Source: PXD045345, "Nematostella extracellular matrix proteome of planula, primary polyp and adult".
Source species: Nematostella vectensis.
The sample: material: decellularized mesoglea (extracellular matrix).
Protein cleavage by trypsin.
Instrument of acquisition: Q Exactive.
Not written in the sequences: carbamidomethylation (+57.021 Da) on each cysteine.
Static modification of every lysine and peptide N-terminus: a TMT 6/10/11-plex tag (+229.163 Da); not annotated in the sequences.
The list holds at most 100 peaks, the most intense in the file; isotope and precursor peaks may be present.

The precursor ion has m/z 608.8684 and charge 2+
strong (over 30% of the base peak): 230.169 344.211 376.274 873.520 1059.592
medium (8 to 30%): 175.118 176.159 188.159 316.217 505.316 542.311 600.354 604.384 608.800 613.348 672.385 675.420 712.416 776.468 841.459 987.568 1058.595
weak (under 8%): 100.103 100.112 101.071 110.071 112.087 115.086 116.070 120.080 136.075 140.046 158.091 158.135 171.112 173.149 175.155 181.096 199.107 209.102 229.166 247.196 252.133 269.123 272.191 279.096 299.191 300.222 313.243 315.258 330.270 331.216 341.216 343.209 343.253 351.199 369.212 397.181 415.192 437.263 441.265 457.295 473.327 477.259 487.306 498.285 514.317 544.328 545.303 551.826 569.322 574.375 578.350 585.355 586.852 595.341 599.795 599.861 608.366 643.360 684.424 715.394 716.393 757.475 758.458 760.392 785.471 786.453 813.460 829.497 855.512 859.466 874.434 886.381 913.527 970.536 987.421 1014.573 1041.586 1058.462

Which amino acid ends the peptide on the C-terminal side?
The residue is lysine (K).

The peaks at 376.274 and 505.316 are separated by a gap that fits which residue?
The interval measures 129.042 and matches glutamate (E), residue mass 129.043.

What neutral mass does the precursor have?
Result 1215.722 Da; calc: (m/z − 1.00728) × 2.

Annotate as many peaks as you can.
whole tag (230.169); b1 (344.211); y6 (873.520); y1 (376.274); a1 (316.217); y2 (505.316); parent-17^2 (600.354); y4 (675.420); y3 (604.384); b5 (712.416); b4 (613.348); b6 (841.459); y5 (776.468); b3 (542.311); parent-18^2 (599.861); y6-18 (855.512); PT internal (199.107); y6^2 (437.263); b2 (441.265); a3 (514.317); a4 (585.355); PTAV internal (369.212); AV internal (171.112); a5 (684.424); y2-18 (487.306); b4-18 (595.341); PT-18 internal (181.096); y5-18 (758.458); a6 (813.460)

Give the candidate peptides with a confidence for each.
- NPTAVEK: 99%

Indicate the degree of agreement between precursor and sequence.
Compared with the calculated m/z (608.8687), the error amounts to -0.5 ppm.

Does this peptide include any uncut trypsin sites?
No, none.

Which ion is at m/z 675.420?
At m/z 675.420 the ion is y4, which denotes the last 4 residues (AVEK), charge 1+.